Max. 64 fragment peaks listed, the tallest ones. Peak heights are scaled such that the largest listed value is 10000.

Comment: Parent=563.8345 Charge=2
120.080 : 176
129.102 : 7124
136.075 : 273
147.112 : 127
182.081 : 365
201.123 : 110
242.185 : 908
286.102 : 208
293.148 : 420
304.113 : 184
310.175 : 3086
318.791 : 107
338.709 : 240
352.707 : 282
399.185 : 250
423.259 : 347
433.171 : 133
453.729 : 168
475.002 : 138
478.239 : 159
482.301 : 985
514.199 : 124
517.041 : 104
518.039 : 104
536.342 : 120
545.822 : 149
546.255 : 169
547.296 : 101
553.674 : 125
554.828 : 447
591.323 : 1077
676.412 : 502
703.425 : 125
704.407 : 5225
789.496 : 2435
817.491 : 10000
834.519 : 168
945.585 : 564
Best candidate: GRYTILIKY (prob. 95%)
Molecular formula: C54H87N13O13 | Backbone bonds with an ion: 5 of 8 | Protein: Filamin-A (FLNA, P21333) | Protein positions: 1614-1622 | Protein's organism: Homo sapiens | Observed mass: 1125.654 Da | Residues the ladder does not order: G1-T4
Ions assigned:
136.075	immonium Y
182.081	y1
242.185	int IK
293.148	y2-NH3
310.175	y2
352.707	b6++
423.259	y3
478.239	b4
536.342	y4
554.828	parent-H2O++
591.323	b5
676.412	a6
704.407	b6
789.496	a7
817.491	b7
945.585	b8

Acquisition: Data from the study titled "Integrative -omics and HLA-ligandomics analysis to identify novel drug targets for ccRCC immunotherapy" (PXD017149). The biological source of the sample is Homo sapiens. Experimental condition: material: tumor tissue; clinical group: clear cell renal cell carcinoma; extract: HLA class I peptides (W6/32 immunoprecipitation). Enzyme field: none; sample not digested. Instrument: LTQ Orbitrap (fragmentation by HCD).